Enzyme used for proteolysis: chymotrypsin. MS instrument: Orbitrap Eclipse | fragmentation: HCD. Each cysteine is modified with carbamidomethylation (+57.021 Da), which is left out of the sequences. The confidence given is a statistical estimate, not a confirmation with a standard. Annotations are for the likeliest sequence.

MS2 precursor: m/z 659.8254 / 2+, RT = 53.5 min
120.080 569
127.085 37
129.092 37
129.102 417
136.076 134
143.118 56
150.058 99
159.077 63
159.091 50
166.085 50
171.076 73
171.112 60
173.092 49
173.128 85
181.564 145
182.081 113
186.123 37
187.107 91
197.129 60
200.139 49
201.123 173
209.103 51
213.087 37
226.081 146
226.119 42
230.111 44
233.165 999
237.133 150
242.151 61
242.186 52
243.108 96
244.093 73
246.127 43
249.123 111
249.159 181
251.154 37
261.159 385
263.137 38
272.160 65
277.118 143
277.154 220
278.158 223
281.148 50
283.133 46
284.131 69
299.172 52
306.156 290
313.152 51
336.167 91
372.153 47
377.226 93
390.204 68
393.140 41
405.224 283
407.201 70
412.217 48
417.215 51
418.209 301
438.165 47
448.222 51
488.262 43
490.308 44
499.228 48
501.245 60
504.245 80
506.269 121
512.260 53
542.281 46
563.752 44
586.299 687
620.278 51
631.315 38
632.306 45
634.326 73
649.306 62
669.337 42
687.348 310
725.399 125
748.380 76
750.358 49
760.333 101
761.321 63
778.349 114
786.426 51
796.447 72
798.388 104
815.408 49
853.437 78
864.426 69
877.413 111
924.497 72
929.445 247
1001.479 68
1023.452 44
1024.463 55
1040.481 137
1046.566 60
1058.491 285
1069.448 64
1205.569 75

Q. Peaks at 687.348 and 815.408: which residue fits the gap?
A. The spacing comes out at 128.060. That corresponds to glutamine (Q), residue mass 128.059.

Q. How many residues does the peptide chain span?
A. Its length is 11 residues.

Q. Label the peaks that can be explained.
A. 182.081 (y1), 281.148 (y2), 418.209 (y3), 586.299 (y5), 687.348 (y6), 815.408 (y7), 929.445 (y8), 1058.491 (y9), 1205.569 (y10), 261.159 (b2), 390.204 (b3), 504.245 (b4), 632.306 (b5), 263.137 (y2-18), 669.337 (y6-18), 798.388 (y7-17), 1040.481 (y9-18), 233.165 (a2), 209.103 (int. AH), 226.081 (int. EN-18), 230.111 (int. QT), 237.133 (int. HV), 243.108 (int. NQ), 244.093 (int. EN), 249.123 (int. FE-28), 277.118 (int. FE), 306.156 (int. PAH), 372.153 (int. ENQ), 405.224 (int. PAHV), 407.201 (int. TPAH), 120.080 (Imm-F), 136.076 (Imm-Y)

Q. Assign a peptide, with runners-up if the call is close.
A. {"LFENQTPAHVY": "almost certain"}

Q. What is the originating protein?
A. U2 snRNP-associated SURP motif-containing protein (U2SURP, O15042), residues 462 to 472.

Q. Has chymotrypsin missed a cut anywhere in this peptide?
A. It contains 2, located after L1 and F2.

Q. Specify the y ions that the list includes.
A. y1, y2, y3, y5, y6, y7, y8, y9 and y10.